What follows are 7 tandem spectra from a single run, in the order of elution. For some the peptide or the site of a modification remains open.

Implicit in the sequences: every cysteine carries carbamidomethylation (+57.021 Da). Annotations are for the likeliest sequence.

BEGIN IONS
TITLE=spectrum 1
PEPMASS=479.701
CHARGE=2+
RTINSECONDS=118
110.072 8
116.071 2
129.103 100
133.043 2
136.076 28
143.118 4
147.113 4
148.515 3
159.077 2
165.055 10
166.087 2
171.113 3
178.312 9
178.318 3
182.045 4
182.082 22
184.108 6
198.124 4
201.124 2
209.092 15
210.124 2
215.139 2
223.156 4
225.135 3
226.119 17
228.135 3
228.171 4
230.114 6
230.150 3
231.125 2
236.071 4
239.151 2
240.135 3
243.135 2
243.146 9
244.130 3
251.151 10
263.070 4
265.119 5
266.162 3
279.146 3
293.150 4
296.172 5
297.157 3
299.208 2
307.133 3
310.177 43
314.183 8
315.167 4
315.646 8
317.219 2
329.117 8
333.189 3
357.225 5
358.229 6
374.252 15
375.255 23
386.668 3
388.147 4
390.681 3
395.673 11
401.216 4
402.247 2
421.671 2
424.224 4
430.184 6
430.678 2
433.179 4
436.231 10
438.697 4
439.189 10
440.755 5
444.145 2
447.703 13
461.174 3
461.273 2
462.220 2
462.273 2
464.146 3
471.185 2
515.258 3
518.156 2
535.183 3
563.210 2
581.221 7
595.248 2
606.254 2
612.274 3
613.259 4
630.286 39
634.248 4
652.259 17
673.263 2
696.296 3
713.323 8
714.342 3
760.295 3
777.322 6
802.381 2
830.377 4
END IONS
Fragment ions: 182.082 y1 +Y, 329.117 y2 +M[Oxidation], 444.145 y3 +D, 243.146 b2 +NK, 314.183 b3 +A, 401.216 b4 +S, 515.258 b5 +N, 630.286 b6 +D, 315.646 b6++, 777.322 b7 +M[Oxidation], 265.119 y2-CH4SO, 581.221 y5-CH4SO, 652.259 y6-CH4SO, 225.135 b2-H2O, 226.119 b2-NH3, 296.172 b3-H2O, 297.157 b3-NH3, 612.274 b6-H2O, 613.259 b6-NH3, 307.133 b6-NH3++, 713.323 b7-CH4SO, 760.295 b7-NH3, 447.703 prec-CH4SO++, 471.185 prec-NH3++, 388.147 ASND internal, 464.146 SNDM[Oxidation] internal, 136.076 immonium Y
Call: NKASNDM[Oxidation]Y, probability 95%

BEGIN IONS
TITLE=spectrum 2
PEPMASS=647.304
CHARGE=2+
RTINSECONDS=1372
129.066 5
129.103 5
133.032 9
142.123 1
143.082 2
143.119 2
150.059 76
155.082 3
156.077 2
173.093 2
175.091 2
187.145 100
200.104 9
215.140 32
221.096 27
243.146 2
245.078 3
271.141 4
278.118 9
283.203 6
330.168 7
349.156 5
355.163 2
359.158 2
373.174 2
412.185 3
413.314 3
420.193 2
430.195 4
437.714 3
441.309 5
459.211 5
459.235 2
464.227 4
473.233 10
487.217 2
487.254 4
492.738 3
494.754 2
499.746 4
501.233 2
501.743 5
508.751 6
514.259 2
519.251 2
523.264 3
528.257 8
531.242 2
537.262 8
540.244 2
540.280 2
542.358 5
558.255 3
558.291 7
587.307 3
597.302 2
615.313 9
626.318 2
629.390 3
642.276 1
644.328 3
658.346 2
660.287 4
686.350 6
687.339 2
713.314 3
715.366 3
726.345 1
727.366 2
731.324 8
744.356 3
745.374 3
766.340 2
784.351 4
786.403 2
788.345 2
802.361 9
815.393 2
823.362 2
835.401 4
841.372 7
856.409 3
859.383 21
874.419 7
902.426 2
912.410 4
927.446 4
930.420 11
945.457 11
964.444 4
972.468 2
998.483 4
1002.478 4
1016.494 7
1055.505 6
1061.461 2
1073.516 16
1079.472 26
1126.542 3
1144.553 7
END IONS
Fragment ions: none made
Call: no confident match

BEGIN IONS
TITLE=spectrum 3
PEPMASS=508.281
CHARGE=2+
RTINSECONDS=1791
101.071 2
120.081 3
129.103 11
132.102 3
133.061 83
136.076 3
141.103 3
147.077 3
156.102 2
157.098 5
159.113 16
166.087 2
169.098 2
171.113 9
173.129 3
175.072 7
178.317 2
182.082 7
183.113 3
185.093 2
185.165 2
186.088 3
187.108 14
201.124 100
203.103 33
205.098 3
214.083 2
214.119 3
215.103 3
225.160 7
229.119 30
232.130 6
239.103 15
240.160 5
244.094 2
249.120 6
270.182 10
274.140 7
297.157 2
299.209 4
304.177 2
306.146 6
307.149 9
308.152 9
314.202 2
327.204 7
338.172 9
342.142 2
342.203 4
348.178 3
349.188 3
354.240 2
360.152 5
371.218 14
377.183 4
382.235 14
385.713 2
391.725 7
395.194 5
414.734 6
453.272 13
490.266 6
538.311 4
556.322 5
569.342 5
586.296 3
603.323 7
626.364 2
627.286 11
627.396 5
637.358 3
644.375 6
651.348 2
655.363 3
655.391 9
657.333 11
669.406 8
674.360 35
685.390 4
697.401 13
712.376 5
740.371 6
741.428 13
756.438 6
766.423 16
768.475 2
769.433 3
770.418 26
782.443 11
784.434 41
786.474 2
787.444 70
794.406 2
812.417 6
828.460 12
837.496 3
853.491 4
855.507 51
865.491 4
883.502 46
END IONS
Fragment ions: 133.061 y1 +N, 232.130 y2 +V, 603.323 y6, 674.360 y7 +A, 787.444 y8 +L, 229.119 b2 +DI, 342.203 b3 +L, 569.342 b5 +AR, 626.364 b6 +G, 697.401 b7 +A, 784.434 b8 +S, 883.502 b9 +V, 214.119 y2-H2O, 215.103 y2-NH3, 586.296 y6-NH3, 657.333 y7-NH3, 769.433 y8-H2O, 770.418 y8-NH3, 385.713 y8-NH3++, 766.423 b8-H2O, 865.491 b9-H2O, 201.124 a2, 669.406 a7, 756.438 a8, 855.507 a9, 159.113 SV-CO internal, 169.098 SV-H2O internal, 187.108 SV internal
Call: DILARGASVN, probability 90%

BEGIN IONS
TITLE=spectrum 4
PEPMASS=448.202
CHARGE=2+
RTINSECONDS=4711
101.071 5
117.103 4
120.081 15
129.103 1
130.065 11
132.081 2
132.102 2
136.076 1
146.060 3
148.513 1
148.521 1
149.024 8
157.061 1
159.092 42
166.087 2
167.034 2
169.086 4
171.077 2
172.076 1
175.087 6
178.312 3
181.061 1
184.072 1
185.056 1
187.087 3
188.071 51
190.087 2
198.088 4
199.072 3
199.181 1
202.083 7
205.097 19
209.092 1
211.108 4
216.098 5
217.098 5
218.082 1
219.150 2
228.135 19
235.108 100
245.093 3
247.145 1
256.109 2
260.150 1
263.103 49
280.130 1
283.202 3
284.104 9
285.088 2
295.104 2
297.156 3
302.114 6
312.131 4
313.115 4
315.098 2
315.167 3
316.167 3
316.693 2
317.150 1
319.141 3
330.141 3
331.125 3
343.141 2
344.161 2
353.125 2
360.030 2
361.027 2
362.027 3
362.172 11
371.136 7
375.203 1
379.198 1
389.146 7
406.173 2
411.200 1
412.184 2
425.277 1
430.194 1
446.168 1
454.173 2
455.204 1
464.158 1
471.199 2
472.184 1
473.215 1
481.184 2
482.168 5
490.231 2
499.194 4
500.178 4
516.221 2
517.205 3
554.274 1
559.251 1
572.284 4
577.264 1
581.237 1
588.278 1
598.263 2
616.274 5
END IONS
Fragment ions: 205.097 y1 +W, 319.141 y2 +N, 406.173 y3 +S, 263.103 b2 +DF, 362.172 b3 +V, 490.231 b4 +Q, 577.264 b5 +S, 187.087 y1-H2O, 302.114 y2-NH3, 389.146 y3-NH3, 516.221 y4-H2O, 517.205 y4-NH3, 616.274 y5-NH3, 245.093 b2-H2O, 344.161 b3-H2O, 559.251 b5-H2O, 235.108 a2, 184.072 SN-H2O internal, 198.088 QS-H2O internal, 202.083 SN internal, 216.098 QS internal, 219.150 FV-CO internal, 228.135 VQ internal, 247.145 FV internal, 297.156 VQS-H2O internal, 312.131 QSN-H2O internal, 315.167 VQS internal, 330.141 QSN internal, 375.203 FVQ internal, 101.071 immonium Q, 120.081 immonium F, 159.092 immonium W
Call: DFVQSNW, probability 90%

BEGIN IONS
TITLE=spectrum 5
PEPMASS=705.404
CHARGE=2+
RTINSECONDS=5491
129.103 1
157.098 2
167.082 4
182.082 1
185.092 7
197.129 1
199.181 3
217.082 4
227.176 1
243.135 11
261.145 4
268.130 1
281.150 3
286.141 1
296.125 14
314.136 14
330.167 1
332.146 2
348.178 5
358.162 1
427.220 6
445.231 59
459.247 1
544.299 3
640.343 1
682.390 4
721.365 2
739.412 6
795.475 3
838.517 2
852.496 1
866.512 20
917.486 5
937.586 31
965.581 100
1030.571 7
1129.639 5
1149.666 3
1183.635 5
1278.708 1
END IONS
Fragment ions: 261.145 y2 +EL, 348.178 y3 +S, 445.231 y4 +P, 544.299 y5 +V, 1183.635 y11, 227.176 b2 +LL, 682.390 b6, 795.475 b7 +L, 866.512 b8 +A, 965.581 b9 +V, 1149.666 b11 +PS, 1278.708 b12 +E, 243.135 y2-H2O, 330.167 y3-H2O, 427.220 y4-H2O, 199.181 a2, 838.517 a8, 937.586 a9, 157.098 PS-CO internal, 167.082 PS-H2O internal, 185.092 PS internal, 197.129 VP internal, 217.082 SE internal, 296.125 PSE-H2O internal, 314.136 PSE internal, 640.343 PRSDLA internal
Call: LLPRSDLAVPSEL, probability 99%

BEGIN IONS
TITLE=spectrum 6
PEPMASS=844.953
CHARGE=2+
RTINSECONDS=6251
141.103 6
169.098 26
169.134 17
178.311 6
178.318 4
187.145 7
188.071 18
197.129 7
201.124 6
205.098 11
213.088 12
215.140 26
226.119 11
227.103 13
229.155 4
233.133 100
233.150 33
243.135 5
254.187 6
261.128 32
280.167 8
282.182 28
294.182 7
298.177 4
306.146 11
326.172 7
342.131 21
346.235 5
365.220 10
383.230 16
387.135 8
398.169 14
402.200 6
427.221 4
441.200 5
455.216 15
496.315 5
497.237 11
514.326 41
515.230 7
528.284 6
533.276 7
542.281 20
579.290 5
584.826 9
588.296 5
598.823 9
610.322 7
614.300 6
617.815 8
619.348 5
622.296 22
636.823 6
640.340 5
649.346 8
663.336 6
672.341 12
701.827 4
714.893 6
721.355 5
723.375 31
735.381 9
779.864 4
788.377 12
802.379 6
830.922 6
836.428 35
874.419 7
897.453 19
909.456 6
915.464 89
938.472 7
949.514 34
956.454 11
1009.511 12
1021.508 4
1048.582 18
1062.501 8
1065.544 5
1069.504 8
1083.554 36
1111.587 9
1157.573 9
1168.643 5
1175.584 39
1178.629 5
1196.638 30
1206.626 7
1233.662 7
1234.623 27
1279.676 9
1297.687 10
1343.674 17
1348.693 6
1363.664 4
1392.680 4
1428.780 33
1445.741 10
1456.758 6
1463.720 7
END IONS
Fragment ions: 233.150 y2 +TL, 346.235 y3 +I, 514.326 y5 +PA, 1428.780 y13, 714.893 y13++, 261.128 b2 +M[Oxidation]I, 874.419 b7, 1062.501 b9 +ST, 1175.584 b10 +L, 588.296 b10++, 636.823 b11++ +P, 1343.674 b12 +A, 672.341 b12++, 1456.758 b13 +I, 215.140 y2-H2O, 496.315 y5-H2O, 197.129 b2-CH4SO, 294.182 b3-CH4SO, 897.453 b8-CH4SO, 1111.587 b10-CH4SO, 1157.573 b10-H2O, 579.290 b10-H2O++, 1279.676 b12-CH4SO, 663.336 b12-H2O++, 233.133 a2, 282.182 LPA internal, 383.230 TLPA internal, 387.135 PCE internal, 515.230 PCEK internal, 614.300 PCEKV internal
Call: M[Oxidation]IPCEKVSTLPAITL, probability 98%
Probable second peptide in the scan: ELPDGQVITIGNERF, charge 2, m/z 844.44; its peaks: 243.135 b2, 455.216 b4, 622.296 y5, 735.381 y6, 836.428 y7, 949.514 y8, 1048.582 y9, 1233.662 y11, 1348.693 y12, 1445.741 y13

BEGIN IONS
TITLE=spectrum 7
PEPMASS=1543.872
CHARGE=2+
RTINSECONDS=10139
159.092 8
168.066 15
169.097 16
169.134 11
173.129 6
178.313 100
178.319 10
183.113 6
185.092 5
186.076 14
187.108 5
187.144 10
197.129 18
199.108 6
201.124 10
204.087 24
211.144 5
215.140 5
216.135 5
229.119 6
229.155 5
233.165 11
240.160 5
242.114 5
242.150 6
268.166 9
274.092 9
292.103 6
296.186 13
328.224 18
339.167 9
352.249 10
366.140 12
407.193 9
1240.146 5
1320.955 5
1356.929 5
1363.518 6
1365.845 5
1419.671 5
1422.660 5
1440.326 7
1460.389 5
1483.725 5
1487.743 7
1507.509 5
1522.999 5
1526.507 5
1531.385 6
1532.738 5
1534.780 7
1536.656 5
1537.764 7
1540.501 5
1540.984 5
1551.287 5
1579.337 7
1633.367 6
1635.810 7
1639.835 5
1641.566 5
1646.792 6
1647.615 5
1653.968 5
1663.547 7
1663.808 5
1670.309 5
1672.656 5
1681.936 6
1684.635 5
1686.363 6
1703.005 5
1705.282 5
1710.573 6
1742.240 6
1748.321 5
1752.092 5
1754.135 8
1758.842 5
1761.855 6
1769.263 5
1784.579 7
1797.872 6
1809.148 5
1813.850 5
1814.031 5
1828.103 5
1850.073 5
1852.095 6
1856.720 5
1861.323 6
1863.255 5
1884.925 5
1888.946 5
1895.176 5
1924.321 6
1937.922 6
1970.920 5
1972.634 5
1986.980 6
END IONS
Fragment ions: none made
Call: unidentified

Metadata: Species: Homo sapiens. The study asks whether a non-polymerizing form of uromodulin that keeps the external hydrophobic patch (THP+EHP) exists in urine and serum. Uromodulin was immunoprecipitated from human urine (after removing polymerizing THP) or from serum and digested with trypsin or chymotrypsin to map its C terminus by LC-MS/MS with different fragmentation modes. Recorded for this sample: method: Orbitrap Fusion Lumos, chymotrypsin digest, EThcD. Digestion protease: chymotrypsin. Fragmentation | HCD.